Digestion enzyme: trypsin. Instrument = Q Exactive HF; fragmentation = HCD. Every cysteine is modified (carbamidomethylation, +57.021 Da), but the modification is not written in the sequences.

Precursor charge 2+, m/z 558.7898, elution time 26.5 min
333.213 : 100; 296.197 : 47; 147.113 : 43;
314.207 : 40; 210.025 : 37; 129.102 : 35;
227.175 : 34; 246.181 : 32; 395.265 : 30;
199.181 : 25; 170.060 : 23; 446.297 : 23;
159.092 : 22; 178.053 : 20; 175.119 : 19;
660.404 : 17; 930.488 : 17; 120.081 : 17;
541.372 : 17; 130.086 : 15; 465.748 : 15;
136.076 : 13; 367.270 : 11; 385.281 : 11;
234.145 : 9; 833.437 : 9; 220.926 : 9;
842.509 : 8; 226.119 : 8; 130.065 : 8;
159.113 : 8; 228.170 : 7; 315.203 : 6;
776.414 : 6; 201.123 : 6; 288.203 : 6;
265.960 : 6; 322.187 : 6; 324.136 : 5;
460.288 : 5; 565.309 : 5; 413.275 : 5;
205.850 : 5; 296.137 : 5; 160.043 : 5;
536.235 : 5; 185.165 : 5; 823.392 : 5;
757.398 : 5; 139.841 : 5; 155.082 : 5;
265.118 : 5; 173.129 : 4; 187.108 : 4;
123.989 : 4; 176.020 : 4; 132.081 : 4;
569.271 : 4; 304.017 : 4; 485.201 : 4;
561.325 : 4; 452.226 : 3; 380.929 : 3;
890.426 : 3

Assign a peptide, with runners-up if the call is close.
WPGSQDLVSK (confidence 99%)

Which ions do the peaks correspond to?
129.10 y1-H2O; 130.09 y1-NH3; 147.11 y1; 159.09 imm(W); 234.15 y2; 315.20 y3-H2O; 333.21 y3; 446.30 y4; 465.75 y9^2; 485.20 int. PGSQD; 561.33 y5; 776.41 y7; 833.44 y8; 930.49 y9